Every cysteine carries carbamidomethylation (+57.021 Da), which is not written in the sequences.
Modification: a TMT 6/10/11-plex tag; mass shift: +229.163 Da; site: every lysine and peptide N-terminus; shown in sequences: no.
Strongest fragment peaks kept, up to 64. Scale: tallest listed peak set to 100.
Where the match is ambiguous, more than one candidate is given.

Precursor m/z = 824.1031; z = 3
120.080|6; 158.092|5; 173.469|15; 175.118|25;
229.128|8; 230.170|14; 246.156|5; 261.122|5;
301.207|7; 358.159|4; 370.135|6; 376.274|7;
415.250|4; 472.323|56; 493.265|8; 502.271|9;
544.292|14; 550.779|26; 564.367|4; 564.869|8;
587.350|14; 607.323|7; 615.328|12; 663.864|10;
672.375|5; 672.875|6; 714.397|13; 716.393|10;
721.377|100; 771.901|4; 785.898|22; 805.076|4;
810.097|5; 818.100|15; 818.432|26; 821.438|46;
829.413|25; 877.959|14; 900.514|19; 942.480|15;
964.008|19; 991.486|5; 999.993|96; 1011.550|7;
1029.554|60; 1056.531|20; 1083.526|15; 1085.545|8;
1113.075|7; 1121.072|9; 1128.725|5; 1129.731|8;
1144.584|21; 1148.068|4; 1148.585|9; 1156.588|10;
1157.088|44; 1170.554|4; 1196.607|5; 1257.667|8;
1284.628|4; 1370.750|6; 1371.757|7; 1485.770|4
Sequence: ANEAVDRDLLDEALEDLIAR (prob. 99%)
PTMs: only the fixed ones; Formula: C102[13C]4H177N28[15N]O38; Calculated monoisotopic mass: 2469.2914 Da; Precursor error: -1.6 ppm; Share of listed intensity explained: 80%; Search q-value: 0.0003; Protein: Uncharacterized protein (CTHT_0019780, G0S360); Location: 383-402; Organism: Chaetomium thermophilum; Precursor neutral mass: 2469.287 Da; Order not shown by the fragments: A13-L14
Interpreted peaks: y1-NH3 = 158.09; y1 = 175.12; y2-NH3 = 229.13; intact tag = 230.17; y2 = 246.16; b1 = 301.21; int LDE = 358.16; b2 = 415.25; y4 = 472.32; b7++ = 493.27; b3 = 544.29; b8++ = 550.78; y5 = 587.35; b9++ = 607.32; b4 = 615.33; b10++ = 663.86; b5 = 714.40; y6 = 716.39; b11++ = 721.38; b12++ = 785.90; precursor-H2O+++ = 818.10; precursor-NH3+++ = 818.43; y14++ = 821.44; b14++ = 877.96; y8 = 900.51; b15++ = 942.48; y17++ = 964.01; b16-NH3++ = 991.49; b16++ = 999.99; y9-H2O = 1011.55; y9 = 1029.55; b17++ = 1056.53; b8-NH3 = 1083.53; y19++ = 1085.55; b18++ = 1113.08; y10 = 1144.58; b19++ = 1148.59; b9-NH3 = 1196.61; y11 = 1257.67; y12 = 1370.75; y12 13C = 1371.76; y13 = 1485.77

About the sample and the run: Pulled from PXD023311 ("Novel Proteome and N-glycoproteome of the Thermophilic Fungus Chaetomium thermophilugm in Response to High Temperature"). Biological source: Thermochaetoides thermophila. Conditions of this sample: strain: CGMCC 3.17990; material: mycelium; medium: CCM medium; time: 3 days growth; temperature: 30, 50 and 55 °C mixed in one TMT set; fraction: 4. Proteolysis: trypsin. Peptides were fragmented with HCD and the spectra were recorded on Q Exactive Plus.